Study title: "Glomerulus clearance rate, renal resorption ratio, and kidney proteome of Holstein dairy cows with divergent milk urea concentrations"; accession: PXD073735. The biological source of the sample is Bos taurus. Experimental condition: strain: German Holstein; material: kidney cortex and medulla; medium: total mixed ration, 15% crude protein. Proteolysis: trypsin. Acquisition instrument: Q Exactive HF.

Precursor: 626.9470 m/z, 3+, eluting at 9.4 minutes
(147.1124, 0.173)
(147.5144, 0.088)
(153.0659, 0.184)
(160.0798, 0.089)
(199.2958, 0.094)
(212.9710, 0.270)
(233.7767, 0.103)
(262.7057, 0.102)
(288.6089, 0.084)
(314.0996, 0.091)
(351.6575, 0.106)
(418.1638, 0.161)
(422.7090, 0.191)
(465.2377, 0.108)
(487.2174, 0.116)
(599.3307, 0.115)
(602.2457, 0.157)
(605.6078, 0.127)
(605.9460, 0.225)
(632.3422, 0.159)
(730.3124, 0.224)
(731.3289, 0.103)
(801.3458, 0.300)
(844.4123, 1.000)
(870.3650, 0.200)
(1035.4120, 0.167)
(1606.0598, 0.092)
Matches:
  ERNSDQASM(+15.99)PDNTAAQK - 90%
Modified residues: oxidation on M9
Formula: C72H119N25O32S
Error: +1.0 ppm
Share of listed intensity explained: 63%
Organism: Bos taurus
Measured neutral mass: 1877.819 Da
Residues whose order the peaks leave open: E1-S4, S8-M9, P10-D11, N12-Q16
Ion assignments:
- y1, 147.1124
- y8^2, 422.7090
- b4, 487.2174
- b5, 602.2457
- parent-CH4SO^3, 605.6078
- parent-CH4SO^3 M+1, 605.9460
- y6, 632.3422
- b6, 730.3124
- b7, 801.3458
- y8, 844.4123
- b8-H2O, 870.3650
- b9, 1035.4120